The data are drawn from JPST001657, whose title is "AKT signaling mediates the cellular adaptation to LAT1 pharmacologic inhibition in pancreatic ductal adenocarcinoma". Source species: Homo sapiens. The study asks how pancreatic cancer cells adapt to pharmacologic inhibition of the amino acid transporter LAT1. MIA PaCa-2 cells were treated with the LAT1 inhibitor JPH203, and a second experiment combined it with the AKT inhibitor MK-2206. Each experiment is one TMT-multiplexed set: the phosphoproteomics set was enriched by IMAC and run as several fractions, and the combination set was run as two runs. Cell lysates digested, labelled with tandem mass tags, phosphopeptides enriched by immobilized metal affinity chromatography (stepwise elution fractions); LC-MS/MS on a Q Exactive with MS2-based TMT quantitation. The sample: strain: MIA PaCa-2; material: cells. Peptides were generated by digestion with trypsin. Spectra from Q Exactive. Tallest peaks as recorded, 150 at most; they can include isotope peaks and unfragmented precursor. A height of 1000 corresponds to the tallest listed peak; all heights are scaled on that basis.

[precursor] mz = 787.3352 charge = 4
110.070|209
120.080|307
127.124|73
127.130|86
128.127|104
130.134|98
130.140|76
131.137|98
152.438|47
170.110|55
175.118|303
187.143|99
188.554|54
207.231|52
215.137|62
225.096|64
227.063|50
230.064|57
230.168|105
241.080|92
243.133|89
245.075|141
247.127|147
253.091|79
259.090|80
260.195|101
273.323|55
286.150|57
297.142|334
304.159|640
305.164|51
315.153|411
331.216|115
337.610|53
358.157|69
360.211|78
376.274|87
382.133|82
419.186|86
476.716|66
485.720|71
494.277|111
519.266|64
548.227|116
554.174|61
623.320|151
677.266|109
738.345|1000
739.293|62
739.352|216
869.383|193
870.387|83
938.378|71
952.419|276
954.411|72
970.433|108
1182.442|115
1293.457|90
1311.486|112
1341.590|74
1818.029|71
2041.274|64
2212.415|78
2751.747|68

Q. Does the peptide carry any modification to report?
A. Yes. Modification entry: a TMT 6/10/11-plex tag on the N-terminus.

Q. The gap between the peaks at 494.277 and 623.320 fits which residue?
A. That is a gap of 129.043, so it matches glutamate (E) (residue mass 129.043).

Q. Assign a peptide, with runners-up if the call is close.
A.
- (+229.16)-TYEDMTLEELEDHEDEFNEEDER [firm]

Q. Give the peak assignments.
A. 175.118 = y1, 304.159 = y2, 419.186 = y3, 548.227 = y4, 677.266 = y5, 938.378 = y7, 1182.442 = y9, 1311.486 = y10, 331.216 = b1, 494.277 = b2, 623.320 = b3, 738.345 = b4, 869.383 = b5, 970.433 = b6, 1341.590 = b9, 286.150 = y2-H2O, 952.419 = b6-H2O, 187.143 = int(TL-CO), 215.137 = int(TL), 225.096 = int(DH-CO), 227.063 = int(ED-H2O), 241.080 = int(EE-H2O), 243.133 = int(LE), 245.075 = int(ED), 253.091 = int(DH), 259.090 = int(EE), 358.157 = int(LED), 382.133 = int(EDH), 110.070 = imm H, 120.080 = imm F, 230.168 = tag ion, 127.124 = tag reporter, 127.130 = tag reporter, 128.127 = tag reporter, 130.134 = tag reporter, 130.140 = tag reporter, 131.137 = tag reporter, 305.164 = y2 13C, 739.352 = b4 13C, 870.387 = b5 13C